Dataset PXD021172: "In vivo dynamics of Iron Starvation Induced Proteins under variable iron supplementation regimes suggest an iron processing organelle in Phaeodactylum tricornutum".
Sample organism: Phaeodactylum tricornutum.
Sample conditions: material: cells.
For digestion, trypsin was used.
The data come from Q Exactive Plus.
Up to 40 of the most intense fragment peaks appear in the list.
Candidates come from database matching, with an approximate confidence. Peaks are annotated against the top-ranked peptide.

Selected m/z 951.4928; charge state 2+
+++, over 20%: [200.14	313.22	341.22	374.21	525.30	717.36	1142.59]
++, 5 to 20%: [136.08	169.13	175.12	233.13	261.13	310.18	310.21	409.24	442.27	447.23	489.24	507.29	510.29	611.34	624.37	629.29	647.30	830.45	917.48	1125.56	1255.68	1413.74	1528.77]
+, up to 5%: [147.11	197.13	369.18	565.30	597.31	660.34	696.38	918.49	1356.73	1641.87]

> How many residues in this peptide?
Length: 19 residues.

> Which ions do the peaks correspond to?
{"y1": 175.12, "b2-CH4SO": 197.13, "a2": 233.13, "b2": 261.13, "b3-CH4SO": 310.21, "b3": 374.21, "y4": 447.23, "b4": 489.24, "b6-H2O": 629.29, "b6": 647.30, "y7": 660.34, "y8": 717.36, "y9": 830.45, "y10": 917.48, "y12-NH3": 1125.56, "y12": 1142.59, "y13": 1255.68, "y14": 1356.73, "y15": 1413.74, "y16": 1528.77, "y17": 1641.87}

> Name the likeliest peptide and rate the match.
M(+15.99)LLDGTLPQSIGGGVGQSR [confident, 99%]

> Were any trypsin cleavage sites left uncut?
No.

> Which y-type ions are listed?
y1, y4, y7, y8, y9, y10, y12, y13, y14, y15, y16 and y17.